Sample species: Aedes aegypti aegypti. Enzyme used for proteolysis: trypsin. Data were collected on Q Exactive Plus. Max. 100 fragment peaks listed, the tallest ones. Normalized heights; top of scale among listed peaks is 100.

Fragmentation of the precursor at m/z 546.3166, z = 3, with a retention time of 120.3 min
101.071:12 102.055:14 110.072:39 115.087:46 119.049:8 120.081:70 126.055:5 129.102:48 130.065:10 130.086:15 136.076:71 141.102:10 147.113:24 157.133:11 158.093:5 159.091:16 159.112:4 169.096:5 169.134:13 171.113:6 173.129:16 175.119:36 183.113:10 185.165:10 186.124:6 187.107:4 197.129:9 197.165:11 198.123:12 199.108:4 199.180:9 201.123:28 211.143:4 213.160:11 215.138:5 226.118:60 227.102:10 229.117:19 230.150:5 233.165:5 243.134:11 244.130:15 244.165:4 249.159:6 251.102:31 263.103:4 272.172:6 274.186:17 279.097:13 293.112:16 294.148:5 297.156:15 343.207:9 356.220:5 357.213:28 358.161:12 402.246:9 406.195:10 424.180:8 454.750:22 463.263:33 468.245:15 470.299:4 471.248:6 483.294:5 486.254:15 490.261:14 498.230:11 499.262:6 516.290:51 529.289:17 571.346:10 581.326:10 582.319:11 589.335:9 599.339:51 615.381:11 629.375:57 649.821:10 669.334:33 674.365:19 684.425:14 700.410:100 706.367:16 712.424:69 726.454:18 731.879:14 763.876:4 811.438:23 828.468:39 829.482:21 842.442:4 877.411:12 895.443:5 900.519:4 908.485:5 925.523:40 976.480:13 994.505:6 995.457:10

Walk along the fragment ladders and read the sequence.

The 3+ precursor ion, m/z 546.3166, has neutral mass 1635.928 Da.

y series, reading in from the C-terminus, initial value water plus a proton (19.018):
y1 175.119: +156.101 = R
y3 402.246: +227.127 = a gap that fits A + R, or L/I + N, or Q + V (order open)
y4 516.290: +114.044 = N
y5 629.375: +113.085 = L/I
y6 700.410: +71.035 = A
y7 828.468: +128.058 = Q
y8 925.523: +97.055 = P
Step from the final y ion to the whole peptide (MH+): 711.41 = a gap, not read here

b series read N-terminus first; origin at a proton (1.007):
b2 244.130: +243.123 = a gap that fits D + K, or R + S (order open)
b3 357.213: +113.083 = L/I
b4 486.254: +129.041 = E
b5 599.339: +113.085 = L/I
b6 712.424: +113.085 = L/I

Together the steps give [gap 243.123]LELLPQALN[gap 227.127]R, with each open stretch written as its mass. Mass does not tell L from I, so L stands for either.

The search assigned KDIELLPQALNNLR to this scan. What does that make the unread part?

KD accounts for the 243.123 gap (calc. 243.122).
NL accounts for the 227.127 gap (calc. 227.127).
Total: 1635.931 Da calculated, 1635.928 Da from the precursor.

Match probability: 0.99
Marked peaks:
175.119 y1
402.246 y3
516.290 y4
629.375 y5
700.410 y6
828.468 y7
925.523 y8
463.263 y8²⁺
244.130 b2
357.213 b3
486.254 b4
599.339 b5
712.424 b6
158.093 y1-NH3
499.262 y4-NH3
811.438 y7-NH3
908.485 y8-NH3
454.750 y8-NH3²⁺
226.118 b2-H2O
227.102 b2-NH3
468.245 b4-H2O
581.326 b5-H2O
582.319 b5-NH3
571.346 a5
684.425 a6
201.123 internal DI-CO
211.143 internal LP
215.138 internal IE-CO
229.117 internal DI
243.134 internal IE
297.156 internal PQA
356.220 internal IEL
358.161 internal DIE
471.248 internal DIEL
101.071 imm Q
102.055 imm E